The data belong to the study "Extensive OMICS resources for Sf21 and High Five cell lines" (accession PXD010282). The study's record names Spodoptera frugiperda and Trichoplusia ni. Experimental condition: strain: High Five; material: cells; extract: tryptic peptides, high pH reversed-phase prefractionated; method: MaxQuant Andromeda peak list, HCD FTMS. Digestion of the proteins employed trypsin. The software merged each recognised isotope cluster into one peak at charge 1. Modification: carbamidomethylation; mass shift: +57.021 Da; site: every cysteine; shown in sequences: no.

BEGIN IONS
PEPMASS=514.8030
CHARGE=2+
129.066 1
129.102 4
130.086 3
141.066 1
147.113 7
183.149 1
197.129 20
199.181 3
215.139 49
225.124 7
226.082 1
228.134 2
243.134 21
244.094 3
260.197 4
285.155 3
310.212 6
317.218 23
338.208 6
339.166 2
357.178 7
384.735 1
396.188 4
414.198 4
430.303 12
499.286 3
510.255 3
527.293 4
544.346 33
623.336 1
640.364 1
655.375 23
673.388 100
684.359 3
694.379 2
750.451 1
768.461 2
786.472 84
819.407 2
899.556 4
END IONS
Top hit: ELIENIGLK
Posterior probability: 0.99
Modified residues: none
Elemental formula: C46H81N11O15
Monoisotopic mass: 1027.5914 Da
Matched intensity: 88%
Bond coverage: 8 of 8
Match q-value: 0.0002
Source protein: Uncharacterized protein LOC113493066 (LOC113493066, A0A7E5VEI3)
Residues whose order the peaks leave open: none
Peak annotations:
129.10 → y1-H2O
130.09 → y1-NH3
147.11 → y1
215.14 → a2
225.12 → b2-H2O
226.08 → int EN-H2O
228.13 → int NI
243.13 → b2
244.09 → int EN
260.20 → y2
285.16 → int NIG
317.22 → y3
338.21 → b3-H2O
339.17 → int IEN-H2O
357.18 → int IEN
384.74 → y7-H2O²⁺
414.20 → int ENIG
430.30 → y4
544.35 → y5
655.38 → y6-H2O
673.39 → y6
694.38 → b6-H2O
768.46 → y7-H2O
786.47 → y7
899.56 → y8